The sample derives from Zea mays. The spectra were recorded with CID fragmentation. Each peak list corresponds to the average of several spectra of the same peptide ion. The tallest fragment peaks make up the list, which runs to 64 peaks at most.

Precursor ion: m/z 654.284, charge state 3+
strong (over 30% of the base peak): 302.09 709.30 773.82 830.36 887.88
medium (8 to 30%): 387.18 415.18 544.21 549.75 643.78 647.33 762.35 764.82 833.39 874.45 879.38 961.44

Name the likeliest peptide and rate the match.
DADIEMGMHQADASDNLK [99%]

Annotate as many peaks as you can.
y6+ (647.33) | y7+ (762.35) | y8+ (833.39) | y9+ (961.44) | y10++ (549.75) | y12++ (643.78) | y13++ (709.30) | y14++ (773.82) | y15++ (830.36) | y16++ (887.88) | b3+ (302.09) | b4+ (415.18) | b5+ (544.21) | y14-H2O++ (764.82) | a4+ (387.18)

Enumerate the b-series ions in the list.
b3, b4 and b5.